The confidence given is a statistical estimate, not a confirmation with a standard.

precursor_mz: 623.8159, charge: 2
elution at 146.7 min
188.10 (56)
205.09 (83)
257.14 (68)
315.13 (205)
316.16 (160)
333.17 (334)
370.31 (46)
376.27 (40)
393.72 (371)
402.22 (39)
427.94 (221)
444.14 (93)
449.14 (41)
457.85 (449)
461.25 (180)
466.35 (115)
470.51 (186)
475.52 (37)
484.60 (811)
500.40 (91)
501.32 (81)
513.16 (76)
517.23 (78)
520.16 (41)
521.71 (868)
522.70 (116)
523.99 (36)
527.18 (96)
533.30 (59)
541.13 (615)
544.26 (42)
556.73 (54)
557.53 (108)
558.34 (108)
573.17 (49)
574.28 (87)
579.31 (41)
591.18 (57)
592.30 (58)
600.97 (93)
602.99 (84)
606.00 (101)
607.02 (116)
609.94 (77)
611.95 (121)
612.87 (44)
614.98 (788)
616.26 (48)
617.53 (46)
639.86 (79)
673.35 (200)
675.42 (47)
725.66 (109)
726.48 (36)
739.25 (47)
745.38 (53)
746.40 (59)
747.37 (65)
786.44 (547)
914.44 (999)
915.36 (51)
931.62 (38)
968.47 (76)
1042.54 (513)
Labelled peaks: [(188.10, "y1-17"), (205.09, "y1"), (315.13, "y2-18"), (333.17, "y2"), (402.22, "a2"), (444.14, "y3-17"), (461.25, "y3"), (527.18, "b3-17"), (544.26, "b3"), (574.28, "y4"), (614.98, "p-18^2+"), (673.35, "b4"), (786.44, "b5"), (914.44, "b6"), (915.36, "b6 isotope"), (1042.54, "b7")]
First choice: [TMT6plex]-EANELQQW
Reliability: near certain
Mass error: -1.6 ppm | Share of listed intensity explained: 40% | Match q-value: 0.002 | Peptide ends: one end was not made by the enzyme | Stretches of unproven order: E1-N3

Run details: Sampled organism(s): Rattus norvegicus. Conditions of this sample: strain: Han Wistar (RjHan:WI); time: 12 weeks on diet; diet: CDAA and CSAA animals mixed in one TMT plex. Digestion of the proteins employed trypsin. Mass spectrometer: Orbitrap Fusion Lumos. Fragmentation method: CID. Low-resolution MS/MS; allow 0.5 m/z on fragment masses.